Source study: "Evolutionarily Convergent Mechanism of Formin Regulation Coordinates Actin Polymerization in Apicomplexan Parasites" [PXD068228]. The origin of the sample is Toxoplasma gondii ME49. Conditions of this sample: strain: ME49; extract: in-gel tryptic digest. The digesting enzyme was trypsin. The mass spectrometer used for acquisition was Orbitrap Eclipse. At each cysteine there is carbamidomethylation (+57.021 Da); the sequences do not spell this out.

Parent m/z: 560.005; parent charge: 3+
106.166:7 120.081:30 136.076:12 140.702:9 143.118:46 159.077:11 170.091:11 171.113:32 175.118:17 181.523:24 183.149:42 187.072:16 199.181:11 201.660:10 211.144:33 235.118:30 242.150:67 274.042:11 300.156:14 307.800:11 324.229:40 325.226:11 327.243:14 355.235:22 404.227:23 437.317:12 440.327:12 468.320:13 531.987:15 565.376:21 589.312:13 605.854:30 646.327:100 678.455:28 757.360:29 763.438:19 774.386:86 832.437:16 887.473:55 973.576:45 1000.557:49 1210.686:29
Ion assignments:
mz,ion
175.118,y_1 +R
404.227,y_4 +AGT
589.312,y_6 +NA
646.327,y_7 +G
774.386,y_8 +Q
887.473,y_9 +L
1000.557,y_10 +L
1210.686,y_12 +PL
605.854,y_12++
171.113,b_2 +GL
242.150,b_3 +A
355.235,b_4 +L
468.320,b_5 +L
565.376,b_6 +P
678.455,b_7 +L
757.360,y_8-NH3
143.118,a_2
440.327,a_5
159.077,int. GT
183.149,int. LP-CO
211.144,int. LP
324.229,int. LLP
Leading candidate: GLALLPLLLQGNAAGTR
Conf.: 0.99
Modified residues: none; Molecular formula: C75H132N22O21; Matched intensity: 71%; Backbone bonds with an ion: 12 of 16; Protein's organism: Toxoplasma gondii